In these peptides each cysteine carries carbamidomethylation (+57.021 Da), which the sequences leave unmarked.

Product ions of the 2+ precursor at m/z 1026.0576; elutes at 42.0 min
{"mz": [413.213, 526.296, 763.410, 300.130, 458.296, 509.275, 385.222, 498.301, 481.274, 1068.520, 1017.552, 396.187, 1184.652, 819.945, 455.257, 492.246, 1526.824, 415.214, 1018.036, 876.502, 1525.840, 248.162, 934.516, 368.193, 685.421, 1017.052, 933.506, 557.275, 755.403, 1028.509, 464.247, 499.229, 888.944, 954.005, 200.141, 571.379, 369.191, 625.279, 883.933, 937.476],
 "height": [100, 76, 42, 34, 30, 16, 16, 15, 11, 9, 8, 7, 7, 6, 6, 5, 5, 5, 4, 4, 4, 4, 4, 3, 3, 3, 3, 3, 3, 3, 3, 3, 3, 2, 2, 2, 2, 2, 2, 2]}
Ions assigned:
- 248.162: y2
- 458.296: y4
- 571.379: y5
- 685.421: y6
- 1184.652: y11
- 763.410: y14^2
- 819.945: y15^2
- 876.502: y16^2
- 933.506: y17^2
- 300.130: b3
- 413.213: b4
- 526.296: b5
- 396.187: b4-17
- 509.275: b5-17
- 937.476: b9-17
- 498.301: a5
- 1017.052: precursor-18^2
- 1017.552: precursor-17^2
- 455.257: internal NNLI
- 557.275: internal PMLSAG
Peptide: ANNLIPMLSAGFHNIPLTK (firm, 98%)
Mass error: -1.3 ppm
Intensity explained: 80%
Bonds covered: 9 of 18
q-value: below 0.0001
Observed mass: 2050.101 Da

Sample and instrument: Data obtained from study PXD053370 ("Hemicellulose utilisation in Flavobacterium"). The origin of the sample is Flavobacterium sp. F52. Sample conditions: material: whole cells; medium: minimal A medium with glucose. The digestion used trypsin. Acquired on Orbitrap Fusion.